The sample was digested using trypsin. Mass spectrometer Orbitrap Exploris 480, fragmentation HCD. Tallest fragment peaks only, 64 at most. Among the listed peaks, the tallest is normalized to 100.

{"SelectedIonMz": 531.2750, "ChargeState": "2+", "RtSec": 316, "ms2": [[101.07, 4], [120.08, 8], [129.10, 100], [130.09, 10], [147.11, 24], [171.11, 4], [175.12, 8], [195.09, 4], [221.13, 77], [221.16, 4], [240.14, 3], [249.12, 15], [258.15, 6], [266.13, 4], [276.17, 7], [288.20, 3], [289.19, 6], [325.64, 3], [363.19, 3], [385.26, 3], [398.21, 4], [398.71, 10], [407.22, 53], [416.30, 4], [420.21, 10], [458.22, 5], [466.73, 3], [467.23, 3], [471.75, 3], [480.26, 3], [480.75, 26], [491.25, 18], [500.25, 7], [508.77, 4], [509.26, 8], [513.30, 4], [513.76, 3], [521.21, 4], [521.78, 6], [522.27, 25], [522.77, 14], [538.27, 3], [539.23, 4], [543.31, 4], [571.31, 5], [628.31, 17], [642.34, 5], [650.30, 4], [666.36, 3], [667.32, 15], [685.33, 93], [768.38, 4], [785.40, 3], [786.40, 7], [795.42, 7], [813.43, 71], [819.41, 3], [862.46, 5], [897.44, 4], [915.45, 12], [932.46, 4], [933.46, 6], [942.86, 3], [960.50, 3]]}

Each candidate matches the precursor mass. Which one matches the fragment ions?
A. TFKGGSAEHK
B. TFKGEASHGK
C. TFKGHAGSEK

Selected: C, TFKGHAGSEK. b and y ion matches: 10 for A, 10 for B and 16 for C.

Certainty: 99%
Labelled peaks: 120.08: immonium F, 129.10: y1-H2O, 130.09: y1-NH3, 147.11: y1, 195.09: int(GH), 221.13: a2, 249.12: b2, 258.15: y2-H2O, 266.13: int(GHA), 276.17: int(FK), 363.19: y3, 398.21: y8-H2O++, 398.71: y8-NH3++, 407.22: y8++, 420.21: y4, 458.22: b9++, 471.75: y9-H2O++, 480.75: y9++, 491.25: y5, 522.27: p-H2O++, 522.77: p-NH3++, 543.31: a5, 571.31: b5, 628.31: y6, 642.34: b6, 667.32: y7-H2O, 685.33: y7, 768.38: b8-H2O, 786.40: b8, 795.42: y8-H2O, 813.43: y8, 897.44: b9-H2O, 915.45: b9, 960.50: y9